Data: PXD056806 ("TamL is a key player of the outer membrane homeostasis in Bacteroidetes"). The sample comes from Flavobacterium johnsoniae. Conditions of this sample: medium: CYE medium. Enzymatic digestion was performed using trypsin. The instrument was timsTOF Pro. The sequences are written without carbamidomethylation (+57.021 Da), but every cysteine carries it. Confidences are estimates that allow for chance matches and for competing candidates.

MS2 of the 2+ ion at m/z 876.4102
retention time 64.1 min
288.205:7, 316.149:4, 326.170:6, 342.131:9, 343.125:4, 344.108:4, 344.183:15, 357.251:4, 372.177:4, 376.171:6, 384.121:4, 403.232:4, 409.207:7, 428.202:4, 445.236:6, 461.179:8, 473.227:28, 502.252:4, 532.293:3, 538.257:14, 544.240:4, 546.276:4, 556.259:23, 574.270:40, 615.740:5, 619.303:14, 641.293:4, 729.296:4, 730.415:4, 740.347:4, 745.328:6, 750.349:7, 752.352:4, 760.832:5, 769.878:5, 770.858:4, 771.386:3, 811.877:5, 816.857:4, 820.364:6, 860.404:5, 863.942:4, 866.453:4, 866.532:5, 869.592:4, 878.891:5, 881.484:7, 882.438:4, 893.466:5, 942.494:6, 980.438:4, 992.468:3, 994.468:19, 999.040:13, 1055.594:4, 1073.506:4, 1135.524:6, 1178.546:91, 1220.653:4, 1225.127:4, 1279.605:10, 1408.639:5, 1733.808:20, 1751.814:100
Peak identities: y2 +LR 288.205; y3 +D 403.232; y5 +TD 619.303; y6 +M 750.349; y8 +PF 994.468; y10 +PS 1178.546; y11 +T 1279.605; y12 +E 1408.639; b3 +LTE 344.183; b4 +E 473.227; b5 +T 574.270; y13-NH3^2 760.832; b3-H2O 326.170; b5-H2O 556.259; b7-H2O 740.347; a5 546.276; precursor 1751.814; int PFM 376.171
Shortlist: {"LTEETPSPFMTDDLR": "almost certain, 99%"}
Chemical formula: C75H118N18O28S
Share of listed intensity explained: 61%
Backbone bonds with an ion: 8 of 14
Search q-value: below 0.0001
Species: Flavobacterium johnsoniae
Precursor neutral mass: 1750.806 Da